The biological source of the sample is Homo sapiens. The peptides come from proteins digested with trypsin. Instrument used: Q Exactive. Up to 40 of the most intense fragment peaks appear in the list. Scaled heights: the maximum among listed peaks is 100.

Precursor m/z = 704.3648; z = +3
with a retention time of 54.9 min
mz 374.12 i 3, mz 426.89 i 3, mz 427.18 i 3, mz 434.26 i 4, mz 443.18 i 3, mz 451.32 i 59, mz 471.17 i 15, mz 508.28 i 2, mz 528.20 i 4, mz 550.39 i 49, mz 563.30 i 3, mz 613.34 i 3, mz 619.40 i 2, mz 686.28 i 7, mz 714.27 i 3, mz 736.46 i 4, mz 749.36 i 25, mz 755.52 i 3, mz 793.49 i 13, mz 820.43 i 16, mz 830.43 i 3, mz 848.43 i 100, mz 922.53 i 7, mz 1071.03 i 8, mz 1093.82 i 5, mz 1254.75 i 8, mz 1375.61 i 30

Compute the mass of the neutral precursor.
2110.073 Da, the result of (m/z minus 1.00728) times 3.

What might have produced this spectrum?
[TMTpro]-EEEGVPDEEGWVK[TMTpro] 99%

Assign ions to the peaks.
848.43 b5; 451.32 y1; 550.39 y2; 1375.61 b10; 749.36 b4; 820.43 a5; 471.17 int. PDEE; 793.49 y4; 922.53 y5; 528.20 int. PDEEG; 434.26 b1; 736.46 y3; 714.27 int. PDEEGW; 830.43 b5-H2O; 563.30 b2; 374.12 int. DEE